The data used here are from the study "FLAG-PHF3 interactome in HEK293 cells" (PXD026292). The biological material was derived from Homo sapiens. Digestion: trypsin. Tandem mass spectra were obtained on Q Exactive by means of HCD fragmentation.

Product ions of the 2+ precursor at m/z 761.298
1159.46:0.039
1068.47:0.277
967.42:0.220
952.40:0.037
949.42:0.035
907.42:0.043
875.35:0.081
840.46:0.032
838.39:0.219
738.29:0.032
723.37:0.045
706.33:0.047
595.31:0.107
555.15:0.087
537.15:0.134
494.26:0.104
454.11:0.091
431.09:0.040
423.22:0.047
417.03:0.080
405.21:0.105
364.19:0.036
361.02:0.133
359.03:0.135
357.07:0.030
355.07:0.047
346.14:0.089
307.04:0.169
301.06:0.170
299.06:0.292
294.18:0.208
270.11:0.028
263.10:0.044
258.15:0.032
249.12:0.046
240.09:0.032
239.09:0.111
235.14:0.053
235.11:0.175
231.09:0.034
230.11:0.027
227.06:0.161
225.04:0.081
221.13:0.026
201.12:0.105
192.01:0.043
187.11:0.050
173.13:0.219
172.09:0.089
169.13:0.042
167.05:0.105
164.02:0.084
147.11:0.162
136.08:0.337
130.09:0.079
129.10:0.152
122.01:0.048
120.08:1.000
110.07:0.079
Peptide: [+42.0106]-C[+45.9877]DFTEDQTAEFK - 0.99
Mods: acetylation on the N-terminus and methylthio (MMTS) blocking on C1
Chemical formula: C64H92N14O25S2
Monoisotopic mass: 1520.5799 Da
Intensity explained: 57%
Protein: Myosin light polypeptide 6 (MYL6, P60660)
Protein positions: 2-13
Precursor neutral mass: 1520.581 Da
Interpreted peaks:
120.08: imm F
129.10: y1-18
130.09: y1-17
147.11: y1
164.02: a1
192.01: b1
221.13: internal FT-28
230.11: internal QT
231.09: internal TE
235.11: internal DF-28
249.12: internal FT
263.10: internal DF
294.18: y2
307.04: b2
405.21: y3-18
423.22: y3
454.11: b3
494.26: y4
537.15: b4-18
555.15: b4
595.31: y5
706.33: y6-17
723.37: y6
838.39: y7
949.42: y8-18
967.42: y8
1068.47: y9